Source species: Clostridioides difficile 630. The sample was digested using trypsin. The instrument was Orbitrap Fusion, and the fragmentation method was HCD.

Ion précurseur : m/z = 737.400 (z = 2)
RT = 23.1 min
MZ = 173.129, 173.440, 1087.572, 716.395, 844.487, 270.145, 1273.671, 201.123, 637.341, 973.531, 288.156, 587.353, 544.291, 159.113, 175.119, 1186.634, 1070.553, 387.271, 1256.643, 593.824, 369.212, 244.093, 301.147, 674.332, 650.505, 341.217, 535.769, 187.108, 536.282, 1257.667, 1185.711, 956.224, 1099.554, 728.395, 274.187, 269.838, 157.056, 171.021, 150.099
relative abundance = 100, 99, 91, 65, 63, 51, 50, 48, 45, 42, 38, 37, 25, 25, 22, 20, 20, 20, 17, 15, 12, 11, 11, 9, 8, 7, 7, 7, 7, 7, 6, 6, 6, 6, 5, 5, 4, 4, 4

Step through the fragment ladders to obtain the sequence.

The precursor m/z of 737.400 at charge 2+ translates to a neutral mass of 1472.785 Da.

Here is the y series, read from the C-terminus and starting from water plus a proton (19.018):
y1 175.119: +156.101 = R
y2 274.187: +99.068 = V
y3 387.271: +113.084 = L/I
y5 587.353: +200.082 = maybe A + E; order not shown
y6 716.395: +129.042 = E
y7 844.487: +128.092 = K
y8 973.531: +129.044 = E
y9 1087.572: +114.041 = N
y10 1186.634: +99.062 = V
y11 1273.671: +87.037 = S
Gap between the last y ion and the whole peptide (MH+): 200.12 = maybe L/I + S, or T + V; order not shown

b ladder (N-terminus first), start = proton (1.007):
b2 201.123: +200.116 = maybe L/I + S, or T + V; order not shown
b3 288.156: +87.033 = S

Together the steps give [gap 200.116]SVNEKE[gap 200.082]LVR, with each open stretch written as its mass. L stands for leucine or isoleucine, which have the same mass.

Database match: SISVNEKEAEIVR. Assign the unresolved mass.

The gap of 200.116 is SI, calculated 200.116.
The gap of 200.082 is AE, calculated 200.080.
The whole peptide comes to 1472.783 Da, against 1472.785 measured.

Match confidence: 99%
Peak labels:
a2 173.129
y9 1087.572
y6 716.395
y7 844.487
b3-H2O 270.145
y11 1273.671
b2 201.123
y11++ 637.341
y8 973.531
b3 288.156
y5 587.353
y9++ 544.291
internal SV-CO 159.113
y1 175.119
y10 1186.634
y9-NH3 1070.553
y3 387.271
y11-NH3 1256.643
y10++ 593.824
b4-H2O 369.212
internal NE 244.093
internal SV 187.108
precursor-H2O++ 728.395
y2 274.187